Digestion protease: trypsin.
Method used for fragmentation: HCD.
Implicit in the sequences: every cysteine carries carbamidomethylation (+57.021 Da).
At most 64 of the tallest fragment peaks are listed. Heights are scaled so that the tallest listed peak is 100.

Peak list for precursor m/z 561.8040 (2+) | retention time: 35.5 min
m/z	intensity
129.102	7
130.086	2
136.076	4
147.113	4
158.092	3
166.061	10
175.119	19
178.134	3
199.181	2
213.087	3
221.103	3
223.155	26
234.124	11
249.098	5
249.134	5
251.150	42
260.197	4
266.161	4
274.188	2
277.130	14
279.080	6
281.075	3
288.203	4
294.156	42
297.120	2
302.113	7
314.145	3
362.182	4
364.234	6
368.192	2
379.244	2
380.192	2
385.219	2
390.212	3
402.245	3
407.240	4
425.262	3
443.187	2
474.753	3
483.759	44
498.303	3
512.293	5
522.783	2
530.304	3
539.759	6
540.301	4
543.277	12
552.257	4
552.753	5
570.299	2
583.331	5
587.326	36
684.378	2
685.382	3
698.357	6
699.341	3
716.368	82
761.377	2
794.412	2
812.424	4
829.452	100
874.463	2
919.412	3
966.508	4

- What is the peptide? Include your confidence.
  (+43.01)-LHLEGQQVR
Probability: 99%

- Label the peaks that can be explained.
  829.452  y7
716.368  y6
483.759  y8^2+
294.156  b2
251.150  HL internal
587.326  y5
223.155  HL-28 internal
175.119  y1
129.102  a1
698.357  y6-18
512.293  y4-18
266.161  a2
407.240  b3
362.182  HLE-18 internal
966.508  y8
812.424  y7-17
158.092  y1-17
699.341  y6-17
314.145  GQQ internal
530.304  y4
474.753  b8^2+
402.245  y3
274.188  y2
380.192  HLE internal
443.187  EGQQ internal
570.299  y5-17
385.219  y3-17
379.244  a3

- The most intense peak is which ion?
  The signal at m/z 829.452 corresponds to y7, namely the last 7 residues (LEGQQVR), charge 1+.